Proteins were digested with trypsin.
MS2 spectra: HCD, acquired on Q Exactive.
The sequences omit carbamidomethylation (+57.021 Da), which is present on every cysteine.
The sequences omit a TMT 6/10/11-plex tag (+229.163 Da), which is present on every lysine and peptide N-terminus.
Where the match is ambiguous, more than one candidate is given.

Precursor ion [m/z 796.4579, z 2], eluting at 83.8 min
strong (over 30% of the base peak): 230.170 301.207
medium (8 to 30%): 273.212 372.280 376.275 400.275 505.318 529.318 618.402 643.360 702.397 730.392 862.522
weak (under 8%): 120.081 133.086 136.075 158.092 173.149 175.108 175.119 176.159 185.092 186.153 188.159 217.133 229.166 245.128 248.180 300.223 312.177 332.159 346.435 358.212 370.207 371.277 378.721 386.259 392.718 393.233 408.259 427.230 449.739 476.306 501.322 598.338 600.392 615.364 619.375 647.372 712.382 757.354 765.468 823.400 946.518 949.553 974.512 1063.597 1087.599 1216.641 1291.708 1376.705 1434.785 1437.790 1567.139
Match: AVENSPFLEK
Assignment confidence: very strong, 99%
Other candidates: n/a
Monoisotopic mass: 1590.9023 Da
Explained intensity: 81%
Bond coverage: 9 of 9
Neutral mass: 1590.901 Da
Residues the ladder does not order: none
Fragment assignments: imm. F (120.081), internal-SP (185.092), internal-PF-CO (217.133), intact tag (230.170), internal-PF (245.128), a1 (273.212), b1 (301.207), internal-SPF (332.159), internal-PFL (358.212), a2 (372.280), y1 (376.275), b2 (400.275), a3 (501.322), y2 (505.318), b3 (529.318), y3-H2O (600.392), a4 (615.364), y3 (618.402), b4 (643.360), a5 (702.397), b5-H2O (712.382), b5 (730.392), y4 (765.468), y5 (862.522), a7 (946.518), y6 (949.553), b7 (974.512), y7 (1063.597), b8 (1087.599), b9 (1216.641), y9 (1291.708)